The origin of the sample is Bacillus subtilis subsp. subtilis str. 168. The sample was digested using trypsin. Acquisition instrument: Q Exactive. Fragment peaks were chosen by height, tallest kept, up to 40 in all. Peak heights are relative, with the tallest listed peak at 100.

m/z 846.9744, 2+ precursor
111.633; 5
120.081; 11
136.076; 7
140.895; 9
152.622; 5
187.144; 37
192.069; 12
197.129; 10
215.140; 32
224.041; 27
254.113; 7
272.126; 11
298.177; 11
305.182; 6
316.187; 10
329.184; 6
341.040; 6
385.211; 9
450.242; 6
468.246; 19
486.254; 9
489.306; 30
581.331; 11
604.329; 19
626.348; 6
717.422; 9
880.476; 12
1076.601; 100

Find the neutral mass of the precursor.
Subtract 1.00728 from the m/z and multiply the result by 2: 1691.934 Da.

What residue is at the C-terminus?
K = lysine.

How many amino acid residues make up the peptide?
The peptide is 16 residues long.

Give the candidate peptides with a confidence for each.
TLTSTLPVYLN[Deamidated]ALTGK
Estimated probability: 99%
Lower-ranked matches: none

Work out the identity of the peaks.
136.08 Y immonium | 187.14 a_2 | 197.13 b_2-H2O | 215.14 b_2 | 298.18 b_3-H2O | 305.18 y_3 | 316.19 b_3 | 385.21 b_4-H2O | 486.25 b_5-H2O | 489.31 y_5 | 604.33 y_6 | 717.42 y_7 | 880.48 y_8 | 1076.60 y_10

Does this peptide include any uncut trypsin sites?
Missed cleavages: none.

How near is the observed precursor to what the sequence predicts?
Compared with the calculated m/z (846.9746), the error amounts to -0.2 ppm.

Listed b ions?
b2 and b3.